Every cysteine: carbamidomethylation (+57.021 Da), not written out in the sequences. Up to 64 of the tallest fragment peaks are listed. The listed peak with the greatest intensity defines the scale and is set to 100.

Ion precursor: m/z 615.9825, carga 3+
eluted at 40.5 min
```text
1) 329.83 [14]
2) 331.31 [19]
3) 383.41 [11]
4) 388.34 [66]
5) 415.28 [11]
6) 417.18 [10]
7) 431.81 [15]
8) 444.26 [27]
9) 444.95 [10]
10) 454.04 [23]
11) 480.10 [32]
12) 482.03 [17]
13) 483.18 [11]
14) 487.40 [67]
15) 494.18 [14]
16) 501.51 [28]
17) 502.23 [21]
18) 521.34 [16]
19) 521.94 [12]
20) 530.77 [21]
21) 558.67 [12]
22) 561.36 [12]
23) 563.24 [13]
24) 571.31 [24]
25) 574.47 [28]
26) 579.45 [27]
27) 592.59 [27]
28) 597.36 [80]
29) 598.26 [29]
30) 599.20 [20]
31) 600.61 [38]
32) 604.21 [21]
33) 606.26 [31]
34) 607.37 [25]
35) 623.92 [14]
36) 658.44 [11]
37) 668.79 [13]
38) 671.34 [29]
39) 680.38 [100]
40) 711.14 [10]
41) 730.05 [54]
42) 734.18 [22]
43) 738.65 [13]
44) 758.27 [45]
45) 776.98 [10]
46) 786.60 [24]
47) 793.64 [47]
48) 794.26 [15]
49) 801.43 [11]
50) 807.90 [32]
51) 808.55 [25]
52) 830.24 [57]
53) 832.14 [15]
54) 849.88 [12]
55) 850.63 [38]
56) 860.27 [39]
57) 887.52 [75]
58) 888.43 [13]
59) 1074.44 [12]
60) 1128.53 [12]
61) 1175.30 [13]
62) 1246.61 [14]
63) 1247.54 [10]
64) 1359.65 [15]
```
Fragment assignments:
* 331.31 = y3
* 388.34 = y4
* 487.40 = y5
* 600.61 = y6
* 786.60 = y8
* 887.52 = y9
* 444.26 = y9^2
* 494.18 = y10^2
* 807.90 = y16^2
* 658.44 = b6
* 860.27 = b8
* 480.10 = b9^2
* 530.77 = b10^2
* 1246.61 = b12
* 623.92 = b12^2
* 1359.65 = b13
* 680.38 = b13^2
* 730.05 = b14^2
* 758.27 = b15^2
* 794.26 = b16^2
* 850.63 = b17^2
* 521.94 = b10-H2O^2
* 579.45 = b11-H2O^2
* 671.34 = y7 or b13-H2O^2
* 888.43 = y9+i
* 1247.54 = b12+i
Best candidate: CAPTLDSDVTDALVGALK, probability 99%
Chemical formula: C78H132N20O29S
Theoretical neutral mass: 1844.9190 Da
Error: +3.6 ppm
Bonds covered: 11 of 17
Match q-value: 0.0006
From protein: Dihydrolipoyl dehydrogenase (Q04933)
Location: 218-235
Protein's organism: Trypanosoma brucei
Neutral mass: 1844.926 Da
Order taken from the database: C1-A2, P3-D6, S7-D8, D11-A12

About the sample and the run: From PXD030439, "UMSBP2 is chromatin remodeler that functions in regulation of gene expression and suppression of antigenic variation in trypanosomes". Organism: Trypanosoma brucei. Sample conditions: material: cell lysate; treatment: affinity pull-down with TbUMSBP2 bait; extract: high-salt eluate, SDS-PAGE gel band, tryptic digest. The proteins were cleaved with trypsin. Setup: LTQ Orbitrap, CID. Fragment m/z values are accurate only to about 0.5.